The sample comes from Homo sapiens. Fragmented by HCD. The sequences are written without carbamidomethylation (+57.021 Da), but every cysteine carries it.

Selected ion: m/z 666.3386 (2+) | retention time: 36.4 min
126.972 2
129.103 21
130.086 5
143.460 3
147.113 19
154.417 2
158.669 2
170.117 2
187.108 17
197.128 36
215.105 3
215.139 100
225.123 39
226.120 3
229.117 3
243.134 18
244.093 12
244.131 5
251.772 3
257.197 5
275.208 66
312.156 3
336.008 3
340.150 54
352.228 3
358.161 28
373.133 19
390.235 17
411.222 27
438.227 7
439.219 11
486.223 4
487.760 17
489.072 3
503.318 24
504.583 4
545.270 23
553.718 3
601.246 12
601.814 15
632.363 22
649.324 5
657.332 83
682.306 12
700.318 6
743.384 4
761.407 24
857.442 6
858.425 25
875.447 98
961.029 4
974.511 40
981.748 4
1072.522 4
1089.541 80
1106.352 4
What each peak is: 147.11 is y(1), 275.21 is y(2), 390.24 is y(3), 503.32 is y(4), 632.36 is y(5), 761.41 is y(6), 875.45 is y(7), 438.23 is y(7)++, 974.51 is y(8), 487.76 is y(8)++, 1089.54 is y(9), 545.27 is y(9)++, 601.81 is y(10)++, 243.13 is b(2), 358.16 is b(3), 700.32 is b(6), 129.10 is y(1)-H2O, 130.09 is y(1)-NH3, 257.20 is y(2)-H2O, 857.44 is y(7)-H2O, 858.43 is y(7)-NH3, 1072.52 is y(9)-NH3, 225.12 is b(2)-H2O, 340.15 is b(3)-H2O, 439.22 is b(4)-H2O, 682.31 is b(6)-H2O, 215.14 is a(2), 657.33 is parent-H2O++, 229.12 is internal LD, 244.09 is internal NE, 244.13 is internal DK, 373.13 is internal NEE, 486.22 is internal NEEL
Plausible peptides:
- ELDVNEELDKK [very strong]
Matched intensity: 86% | From protein: Platelet-activating factor acetylhydrolase IB subunit beta (PAFAH1B1, P43034) | Location: 36-46 | Neutral mass: 1330.663 Da | Order not fixed by the main ion series: none